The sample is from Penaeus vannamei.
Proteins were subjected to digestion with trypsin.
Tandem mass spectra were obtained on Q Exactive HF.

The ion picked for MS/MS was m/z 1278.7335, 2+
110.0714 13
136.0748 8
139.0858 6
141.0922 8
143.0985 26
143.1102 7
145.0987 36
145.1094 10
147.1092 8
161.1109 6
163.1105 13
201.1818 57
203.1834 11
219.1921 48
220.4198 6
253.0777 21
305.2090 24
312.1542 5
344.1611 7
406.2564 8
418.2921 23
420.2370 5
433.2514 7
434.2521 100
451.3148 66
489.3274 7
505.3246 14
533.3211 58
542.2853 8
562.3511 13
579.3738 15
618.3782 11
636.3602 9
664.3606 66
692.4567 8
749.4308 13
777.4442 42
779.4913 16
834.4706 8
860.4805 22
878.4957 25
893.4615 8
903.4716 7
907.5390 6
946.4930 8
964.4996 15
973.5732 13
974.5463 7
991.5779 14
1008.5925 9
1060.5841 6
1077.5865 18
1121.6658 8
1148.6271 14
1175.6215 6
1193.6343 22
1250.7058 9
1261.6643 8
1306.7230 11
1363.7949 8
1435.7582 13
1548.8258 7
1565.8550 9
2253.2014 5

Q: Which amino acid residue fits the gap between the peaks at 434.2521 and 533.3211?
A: Between the peaks lies a gap of 99.0690, matching valine (V), for which the residue mass is 99.0684.

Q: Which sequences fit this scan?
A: [iTRAQ8plex]-EVMLTLSDIELTQSLQK[iTRAQ8plex] (prob. 90%)

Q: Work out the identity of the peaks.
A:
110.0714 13 unknown
136.0748 8 unknown
139.0858 6 unknown
141.0922 8 unknown
143.0985 26 unknown
143.1102 7 unknown
145.0987 36 unknown
145.1094 10 unknown
147.1092 8 unknown
161.1109 6 unknown
163.1105 13 unknown
201.1818 57 unknown
203.1834 11 unknown
219.1921 48 unknown
220.4198 6 unknown
253.0777 21 unknown
305.2090 24 intact tag
312.1542 5 unknown
344.1611 7 unknown
406.2564 8 a1
418.2921 23 unknown
420.2370 5 unknown
433.2514 7 unknown
434.2521 100 b1
451.3148 66 y1
489.3274 7 unknown
505.3246 14 a2
533.3211 58 b2
542.2853 8 unknown
562.3511 13 y2-NH3
579.3738 15 y2
618.3782 11 unknown
636.3602 9 a3
664.3606 66 b3
692.4567 8 y3
749.4308 13 unknown
777.4442 42 b4
779.4913 16 y4
834.4706 8 unknown
860.4805 22 b5-H2O
878.4957 25 b5
893.4615 8 unknown
903.4716 7 unknown
907.5390 6 y5
946.4930 8 unknown
964.4996 15 unknown
973.5732 13 b6-H2O
974.5463 7 unknown
991.5779 14 b6
1008.5925 9 y6
1060.5841 6 b7-H2O
1077.5865 18 unknown
1121.6658 8 y7
1148.6271 14 unknown
1175.6215 6 b8-H2O
1193.6343 22 b8
1250.7058 9 y8
1261.6643 8 unknown
1306.7230 11 b9
1363.7949 8 y9
1435.7582 13 b10
1548.8258 7 b11
1565.8550 9 y11
2253.2014 5 unknown

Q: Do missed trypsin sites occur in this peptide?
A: No site was missed.

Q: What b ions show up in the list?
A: b1, b2, b3, b4, b5, b6, b8, b9, b10 and b11.